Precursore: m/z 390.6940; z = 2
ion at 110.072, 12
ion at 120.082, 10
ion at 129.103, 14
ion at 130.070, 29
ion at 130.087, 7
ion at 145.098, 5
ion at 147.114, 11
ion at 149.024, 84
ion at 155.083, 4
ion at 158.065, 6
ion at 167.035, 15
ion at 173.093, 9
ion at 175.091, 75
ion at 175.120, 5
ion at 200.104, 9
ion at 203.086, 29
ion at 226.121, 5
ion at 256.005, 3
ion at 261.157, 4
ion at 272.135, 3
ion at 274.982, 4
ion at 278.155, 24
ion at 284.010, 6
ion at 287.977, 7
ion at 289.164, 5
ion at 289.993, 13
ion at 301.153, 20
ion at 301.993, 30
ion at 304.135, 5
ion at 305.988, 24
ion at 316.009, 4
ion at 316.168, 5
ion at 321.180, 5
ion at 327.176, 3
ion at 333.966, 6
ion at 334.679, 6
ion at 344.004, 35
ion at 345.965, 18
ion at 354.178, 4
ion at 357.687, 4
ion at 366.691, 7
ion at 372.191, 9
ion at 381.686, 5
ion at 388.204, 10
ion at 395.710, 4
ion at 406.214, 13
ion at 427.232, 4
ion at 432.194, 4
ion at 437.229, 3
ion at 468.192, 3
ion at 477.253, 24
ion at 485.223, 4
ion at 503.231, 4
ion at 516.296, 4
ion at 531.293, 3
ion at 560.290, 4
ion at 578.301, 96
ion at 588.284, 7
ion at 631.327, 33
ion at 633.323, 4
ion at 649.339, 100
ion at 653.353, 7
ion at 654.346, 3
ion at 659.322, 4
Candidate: MATAQMK
Certainty: 99%
Chemical formula: C31H57N9O10S2; Calculated mass: 779.3670 Da; Explained intensity: 56%; Backbone bonds with an ion: 6 of 6; Neutral mass: 779.373 Da
Peak labels: 129.10: y1-H2O, 130.09: y1-NH3, 145.10: internal AT-CO, 147.11: y1, 155.08: internal AT-H2O, 173.09: internal AT, 175.09: a2, 200.10: internal AQ, 203.09: b2, 278.16: y2, 301.15: internal TAQ, 304.14: b3, 316.17: y6-H2O 2+, 372.19: internal ATAQ, 381.69: prec-H2O 2+, 388.20: y3-H2O, 406.21: y3, 432.19: internal TAQM, 477.25: y4, 485.22: b5-H2O, 503.23: b5, 560.29: y5-H2O, 578.30: y5, 631.33: y6-H2O, 649.34: y6

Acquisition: The analysed material came from Homo sapiens. Fragmentation mode: HCD.